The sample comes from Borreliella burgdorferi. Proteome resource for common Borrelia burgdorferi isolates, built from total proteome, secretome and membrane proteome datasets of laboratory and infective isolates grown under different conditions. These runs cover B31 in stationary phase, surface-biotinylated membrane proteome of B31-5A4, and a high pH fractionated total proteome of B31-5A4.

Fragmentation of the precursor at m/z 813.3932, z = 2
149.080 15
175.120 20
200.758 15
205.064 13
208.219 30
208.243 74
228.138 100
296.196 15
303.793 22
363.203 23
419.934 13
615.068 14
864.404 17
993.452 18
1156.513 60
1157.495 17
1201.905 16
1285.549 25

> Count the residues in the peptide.
Length: 13 residues.

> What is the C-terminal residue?
R, that is, arginine.

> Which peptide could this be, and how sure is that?
LNLEYENC[Carbamidomethyl]NISTR
ID confidence: firm

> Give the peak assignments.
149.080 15 none
175.120 20 y(1)
200.758 15 none
205.064 13 none
208.219 30 none
208.243 74 none
228.138 100 b(2)
296.196 15 none
303.793 22 none
363.203 23 y(3)
419.934 13 none
615.068 14 none
864.404 17 y(7)
993.452 18 y(8)
1156.513 60 y(9)
1157.495 17 none
1201.905 16 none
1285.549 25 y(10)

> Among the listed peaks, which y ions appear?
y1, y3, y7, y8, y9 and y10.